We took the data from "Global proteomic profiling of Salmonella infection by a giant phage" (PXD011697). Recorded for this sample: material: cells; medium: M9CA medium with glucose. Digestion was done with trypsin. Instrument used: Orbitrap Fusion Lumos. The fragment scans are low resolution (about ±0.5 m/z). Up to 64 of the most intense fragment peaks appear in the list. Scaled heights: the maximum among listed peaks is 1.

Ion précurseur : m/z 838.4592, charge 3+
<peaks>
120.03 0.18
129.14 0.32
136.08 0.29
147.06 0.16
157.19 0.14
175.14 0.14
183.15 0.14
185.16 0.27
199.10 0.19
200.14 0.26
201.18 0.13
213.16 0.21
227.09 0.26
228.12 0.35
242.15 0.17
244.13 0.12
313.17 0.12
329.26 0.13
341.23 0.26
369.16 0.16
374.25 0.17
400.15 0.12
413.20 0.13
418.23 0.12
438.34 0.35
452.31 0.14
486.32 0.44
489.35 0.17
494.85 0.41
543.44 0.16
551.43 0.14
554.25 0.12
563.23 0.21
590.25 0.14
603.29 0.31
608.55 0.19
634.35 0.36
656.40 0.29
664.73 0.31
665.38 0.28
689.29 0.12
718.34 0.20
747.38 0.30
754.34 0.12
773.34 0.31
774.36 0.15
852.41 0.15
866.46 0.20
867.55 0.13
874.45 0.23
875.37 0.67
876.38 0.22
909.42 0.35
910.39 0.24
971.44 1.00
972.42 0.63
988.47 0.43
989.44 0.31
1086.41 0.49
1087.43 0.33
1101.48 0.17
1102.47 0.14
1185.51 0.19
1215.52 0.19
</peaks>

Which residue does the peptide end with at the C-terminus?
That is lysine (K).

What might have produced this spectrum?
KAEAYALQLLNLVDPTGINAEAAK
Reliability: secure

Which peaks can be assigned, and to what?
971.44: y10, 875.37: b8, 972.42: y10 13C, 1086.41: y11, 486.32: y10++, 988.47: b9, 494.85: b9++, 634.35: b6, 438.34: b8++, 1087.43: y11 13C, 129.14: y1-H2O, 773.34: y8, 989.44: b9 13C, 664.73: b12++, 603.29: y6, 747.38: b7, 136.08: immonium Y, 200.14: b2 or y2-H2O, 874.45: y9, 876.38: b8 13C, 563.23: b5, 608.55: b11++, 1185.51: y12, 1215.52: b11, 374.25: b7++, 489.35: y5, 1101.48: b10, 147.06: y1, 774.36: y8 13C, 183.15: b2-NH3, 551.43: b10++, 1102.47: b10 13C, 329.26: b3, 400.15: b4, 418.23: y4, 754.34: y15-H2O++

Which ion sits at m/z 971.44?
Peak m/z 971.44 -> y10: the last 10 residues (PTGINAEAAK), charge 1+.

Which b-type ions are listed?
b3, b4, b5, b6, b7, b8, b9, b10, b11 and b12.

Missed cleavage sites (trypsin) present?
1: after K1.